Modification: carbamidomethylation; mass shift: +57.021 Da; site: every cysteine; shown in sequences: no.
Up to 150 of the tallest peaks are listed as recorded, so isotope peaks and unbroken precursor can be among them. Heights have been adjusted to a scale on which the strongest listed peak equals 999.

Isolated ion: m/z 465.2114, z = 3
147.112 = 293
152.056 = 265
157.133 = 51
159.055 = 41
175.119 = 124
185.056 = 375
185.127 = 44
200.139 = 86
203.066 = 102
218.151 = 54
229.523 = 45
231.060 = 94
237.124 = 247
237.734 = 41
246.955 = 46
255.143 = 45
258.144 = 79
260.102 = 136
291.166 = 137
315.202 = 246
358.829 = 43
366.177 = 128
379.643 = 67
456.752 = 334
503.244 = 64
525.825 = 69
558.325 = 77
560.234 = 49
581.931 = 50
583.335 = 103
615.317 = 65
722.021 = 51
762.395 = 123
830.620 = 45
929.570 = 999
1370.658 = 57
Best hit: DDGCALFYHPAK [secure, 99%]
Explained intensity: 22%; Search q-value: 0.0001; Observed mass: 1392.612 Da; Order not fixed by the main ion series: G3-L6, Y8-H9
Peak assignments: y1 = 147.11, y2-H2O = 200.14, a2 = 203.07, y2 = 218.15, b2 = 231.06, y3 = 315.20, y5 = 615.32, y6 = 762.40

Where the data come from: This one is from Caenorhabditis elegans. RNA pulldown study to find proteins that read 5-methylcytosine (m5C) and its oxidised derivatives (hm5C, hm5Cm, f5C) in C. elegans. Biotinylated RNA baits carrying modified cytosines in single-strand, double-strand and loop contexts were incubated with whole-worm lysates from gravid adults, with beads-only and unmodified-C baits as controls, in biological triplicate. Recorded for this sample: material: whole worm lysate, RNA bait pulldown; time: gravid adult; medium: NGM plates with E. coli HB101. The peptides result from digestion with trypsin. Recorded on Q Exactive. Fragment m/z values are singly charged equivalents where a charge could be assigned, and as recorded otherwise.